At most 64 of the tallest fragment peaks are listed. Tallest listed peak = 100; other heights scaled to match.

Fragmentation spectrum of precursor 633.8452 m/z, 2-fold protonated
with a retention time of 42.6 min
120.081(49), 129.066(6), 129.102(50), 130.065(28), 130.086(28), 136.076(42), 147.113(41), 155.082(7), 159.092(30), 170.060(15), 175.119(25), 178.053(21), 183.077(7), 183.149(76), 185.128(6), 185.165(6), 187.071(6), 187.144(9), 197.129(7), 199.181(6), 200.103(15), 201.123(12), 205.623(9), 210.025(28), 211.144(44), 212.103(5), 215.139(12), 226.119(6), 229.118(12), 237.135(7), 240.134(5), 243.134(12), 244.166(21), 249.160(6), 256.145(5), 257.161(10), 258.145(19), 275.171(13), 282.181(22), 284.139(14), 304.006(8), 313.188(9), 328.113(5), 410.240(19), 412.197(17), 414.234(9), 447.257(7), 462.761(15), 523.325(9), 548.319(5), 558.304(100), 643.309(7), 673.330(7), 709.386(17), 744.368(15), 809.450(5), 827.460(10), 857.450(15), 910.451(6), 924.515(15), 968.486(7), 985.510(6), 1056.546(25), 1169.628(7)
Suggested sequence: PLAQLADPWQK (very strong)
Modifications: none
Chemical formula: C59H91N15O16
Error: -0.8 ppm
Matched intensity: 58%
Bond coverage: 9 of 10
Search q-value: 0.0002
Organism: Homo sapiens
Measured neutral mass: 1265.676 Da
Residues whose order the peaks leave open: P8-W9
Peaks accounted for: 558.304 -> y4, 183.149 -> a2, 129.102 -> y1-H2O, 211.144 -> b2, 147.113 -> y1, 159.092 -> immonium W, 130.086 -> y1-NH3, 1056.546 -> y9, 282.181 -> b3, 410.240 -> b4, 258.145 -> y2-NH3, 709.386 -> b7, 412.197 -> int PWQ, 857.450 -> y7, 744.368 -> y6, 200.103 -> int AQ, 284.139 -> int PW, 275.171 -> y2, 257.161 -> y2-H2O, 313.188 -> int LAQ, 523.325 -> b5, 968.486 -> y8-NH3, 1169.628 -> y10, 673.330 -> y5, 185.128 -> int LA, 985.510 -> y8, 187.071 -> int AD, 256.145 -> int PW-CO

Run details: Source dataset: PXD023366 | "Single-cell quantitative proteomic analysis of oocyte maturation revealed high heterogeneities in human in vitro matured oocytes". Material from Homo sapiens was analysed. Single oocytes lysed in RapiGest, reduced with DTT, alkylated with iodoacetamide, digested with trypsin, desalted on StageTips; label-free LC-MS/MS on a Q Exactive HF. The digesting enzyme was trypsin. Acquisition details: instrument Q Exactive HF, fragmentation HCD.